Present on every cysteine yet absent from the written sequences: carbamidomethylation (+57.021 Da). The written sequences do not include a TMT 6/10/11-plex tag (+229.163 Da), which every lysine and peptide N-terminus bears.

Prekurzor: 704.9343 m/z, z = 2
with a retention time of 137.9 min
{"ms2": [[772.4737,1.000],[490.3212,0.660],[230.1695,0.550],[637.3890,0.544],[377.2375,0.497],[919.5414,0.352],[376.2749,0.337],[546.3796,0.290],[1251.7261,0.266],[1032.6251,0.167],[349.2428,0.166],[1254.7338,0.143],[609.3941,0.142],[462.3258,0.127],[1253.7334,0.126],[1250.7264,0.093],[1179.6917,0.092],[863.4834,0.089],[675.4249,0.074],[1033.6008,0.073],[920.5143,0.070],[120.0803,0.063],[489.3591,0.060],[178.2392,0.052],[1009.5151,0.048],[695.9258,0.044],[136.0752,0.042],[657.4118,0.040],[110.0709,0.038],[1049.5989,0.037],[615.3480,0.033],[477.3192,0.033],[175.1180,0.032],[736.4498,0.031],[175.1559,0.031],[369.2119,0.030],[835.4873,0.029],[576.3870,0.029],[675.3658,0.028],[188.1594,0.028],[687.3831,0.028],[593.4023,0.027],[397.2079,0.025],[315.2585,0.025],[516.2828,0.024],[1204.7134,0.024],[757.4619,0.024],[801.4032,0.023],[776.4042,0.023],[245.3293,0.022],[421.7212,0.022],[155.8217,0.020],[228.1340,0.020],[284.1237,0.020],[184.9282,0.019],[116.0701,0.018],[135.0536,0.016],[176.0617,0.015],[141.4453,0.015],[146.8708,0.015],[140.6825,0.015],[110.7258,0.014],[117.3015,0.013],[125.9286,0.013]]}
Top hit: FLFPEGIK - 99%
Monoisotopic mass: 1407.8532 Da | Matched intensity: 75% | Bonds covered: 7 of 7 | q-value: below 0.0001 | Neutral mass: 1407.854 Da
Peak labels:
* 376.2749 = y1
* 489.3591 = y2
* 546.3796 = y3
* 675.4249 = y4
* 772.4737 = y5
* 919.5414 = y6
* 1032.6251 = y7
* 377.2375 = b1
* 490.3212 = b2
* 637.3890 = b3
* 863.4834 = b5
* 657.4118 = y4-H2O
* 349.2428 = a1
* 462.3258 = a2
* 609.3941 = a3
* 835.4873 = a5
* 695.9258 = parent-H2O(2+)
* 284.1237 = PEG internal
* 397.2079 = PEGI internal
* 120.0803 = immonium F
* 230.1695 = whole tag

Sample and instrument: The material is from Felis catus. Experimental condition: material: kidney cortex. Digestion: trypsin. Spectra were acquired on Orbitrap Fusion Lumos.